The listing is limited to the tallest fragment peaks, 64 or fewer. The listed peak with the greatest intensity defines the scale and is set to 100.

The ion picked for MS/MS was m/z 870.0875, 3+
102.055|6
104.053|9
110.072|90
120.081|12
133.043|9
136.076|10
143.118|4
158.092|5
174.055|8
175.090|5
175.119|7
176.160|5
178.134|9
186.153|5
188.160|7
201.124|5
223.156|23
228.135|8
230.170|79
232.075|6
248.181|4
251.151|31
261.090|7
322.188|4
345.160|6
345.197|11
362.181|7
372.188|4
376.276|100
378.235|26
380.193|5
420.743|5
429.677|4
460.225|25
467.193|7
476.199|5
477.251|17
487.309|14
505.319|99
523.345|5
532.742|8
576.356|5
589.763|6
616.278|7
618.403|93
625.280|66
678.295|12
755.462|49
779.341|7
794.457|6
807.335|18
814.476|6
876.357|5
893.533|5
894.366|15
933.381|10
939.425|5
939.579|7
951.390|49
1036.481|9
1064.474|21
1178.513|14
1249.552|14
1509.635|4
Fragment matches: 376.276 [y1+], 505.319 [y2+], 618.403 [y3+], 755.462 [y4+], 378.235 [y4++], 939.579 [y6+], 345.197 [b1+], 460.225 [b2+], 678.295 [b3+], 807.335 [b4+], 894.366 [b5+], 951.390 [b6+], 1064.474 [b7+], 1178.513 [b8+], 1249.552 [b9+], 1509.635 [b11+], 487.309 [y2-H2O+], 876.357 [b5-H2O+], 933.381 [b6-H2O+], 779.341 [a4+], 1036.481 [a7+], 223.156 [int LH-CO], 228.135 [int LN], 232.075 [int C(cam)A], 251.151 [int LH], 261.090 [int ME], 322.188 [int ALH], 345.160 [int C(cam)AL], 362.181 [int HLE-H2O], 372.188 [int SGLN], 380.193 [int HLE], 102.055 [immonium E], 104.053 [immonium M], 110.072 [immonium H], 133.043 [immonium C(cam)], 230.170 [whole tag]
Best candidate: (tmt)-DDW(diox)ESGLNAMEC(cam)ALHLEK(tmt) (prob. 90%)
PTMs: a TMT 6/10/11-plex tag on the N-terminus, dioxidation on W3, carbamidomethylation on C12 and a TMT 6/10/11-plex tag on K18
Elemental formula: C105[13C]8H176N26[15N]2O38S2
Bond coverage: 15 of 17
Stretches of unproven order: M10-E11, A13-L14

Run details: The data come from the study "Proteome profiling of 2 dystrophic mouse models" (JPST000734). The sample was taken from Mus musculus. Recorded for this sample: strain: C57BL/6 background; material: tibialis anterior muscle; health: mixed: healthy and Duchenne muscular dystrophy models; multiplexed genotypes: wild type, mdx, mdx52 (3 mice each); fraction: IEF fraction 25. Digestion of the proteins employed trypsin. Spectra from Q Exactive, fragmentation method HCD.